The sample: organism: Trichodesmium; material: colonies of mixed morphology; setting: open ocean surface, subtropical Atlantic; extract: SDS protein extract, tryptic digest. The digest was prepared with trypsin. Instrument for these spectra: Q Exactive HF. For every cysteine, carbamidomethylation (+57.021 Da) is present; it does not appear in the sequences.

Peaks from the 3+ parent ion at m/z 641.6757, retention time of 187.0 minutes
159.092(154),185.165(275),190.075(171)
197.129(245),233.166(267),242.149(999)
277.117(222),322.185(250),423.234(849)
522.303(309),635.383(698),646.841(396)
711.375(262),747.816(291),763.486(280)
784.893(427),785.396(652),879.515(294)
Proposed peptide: AAVLFEGGNWDKLVTFR 0.99
Chemical formula: C90H135N23O24 | Monoisotopic mass: 1922.0050 Da | Error: +0.1 ppm | Bond coverage: 8 of 16 | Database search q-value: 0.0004 | Observed mass: 1922.005 Da | Order taken from the database: A1-V3, F5-E6, G7-D11, F16-R17
Interpreted peaks: 322.185 [y2 +FR], 423.234 [y3 +T], 522.303 [y4 +V], 635.383 [y5 +L], 763.486 [y6 +K], 646.841 [y11^2], 784.893 [y13^2 +FE], 242.149 [b3 +AAV], 277.117 [internal-FE], 159.092 [imm W], 785.396 [y13^2 isotope]